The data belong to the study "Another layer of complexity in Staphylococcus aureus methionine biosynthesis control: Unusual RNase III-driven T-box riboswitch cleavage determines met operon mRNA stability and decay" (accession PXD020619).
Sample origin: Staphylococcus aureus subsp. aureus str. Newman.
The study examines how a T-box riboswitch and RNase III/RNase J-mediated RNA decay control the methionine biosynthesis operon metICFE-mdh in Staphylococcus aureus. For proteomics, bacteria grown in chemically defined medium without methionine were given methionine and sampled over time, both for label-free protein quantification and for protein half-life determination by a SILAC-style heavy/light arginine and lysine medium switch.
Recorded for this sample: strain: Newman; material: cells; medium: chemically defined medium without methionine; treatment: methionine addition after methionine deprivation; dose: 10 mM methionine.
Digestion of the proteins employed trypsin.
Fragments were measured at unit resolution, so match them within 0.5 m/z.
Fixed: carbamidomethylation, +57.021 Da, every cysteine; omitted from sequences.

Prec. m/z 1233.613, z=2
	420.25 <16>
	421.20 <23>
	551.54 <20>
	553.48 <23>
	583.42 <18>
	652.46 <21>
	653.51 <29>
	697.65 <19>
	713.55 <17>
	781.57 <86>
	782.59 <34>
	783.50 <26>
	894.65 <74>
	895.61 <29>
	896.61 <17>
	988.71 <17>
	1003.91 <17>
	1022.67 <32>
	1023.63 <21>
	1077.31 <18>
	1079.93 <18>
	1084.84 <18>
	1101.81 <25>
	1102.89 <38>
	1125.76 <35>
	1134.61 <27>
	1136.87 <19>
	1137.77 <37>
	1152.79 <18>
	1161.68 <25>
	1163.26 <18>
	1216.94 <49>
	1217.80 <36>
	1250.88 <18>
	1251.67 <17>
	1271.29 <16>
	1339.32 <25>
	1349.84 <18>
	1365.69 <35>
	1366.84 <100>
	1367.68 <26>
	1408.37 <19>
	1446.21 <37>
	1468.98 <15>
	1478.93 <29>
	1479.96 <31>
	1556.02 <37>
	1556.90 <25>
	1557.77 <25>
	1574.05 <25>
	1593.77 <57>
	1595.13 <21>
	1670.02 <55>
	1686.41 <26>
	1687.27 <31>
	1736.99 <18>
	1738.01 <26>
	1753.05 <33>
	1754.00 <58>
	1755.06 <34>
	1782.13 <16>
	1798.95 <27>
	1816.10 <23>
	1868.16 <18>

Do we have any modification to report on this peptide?
Modifications to report: none.

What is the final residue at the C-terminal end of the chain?
Lysine (K)

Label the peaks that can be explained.
551.54 is y4 | 652.46 is y5 | 781.57 is y6 | 894.65 is y7 | 1022.67 is y8 | 1136.87 is y9 | 1250.88 is y10 | 1365.69 is y11 | 1478.93 is y12 | 1753.05 is y14 | 1077.31 is y18++ | 988.71 is b9 | 1101.81 is b10 | 583.42 is b6-H2O | 782.59 is y6 13C | 895.61 is y7 13C | 1023.63 is y8 13C | 1479.96 is y12 13C

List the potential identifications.
SLLSEAICNLDNNQIETLQYK
Confidence: 99%

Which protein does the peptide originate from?
Glutamyl-aminopeptidase (NWMN_1638, A0A0H3KH34), residues 338 to 358.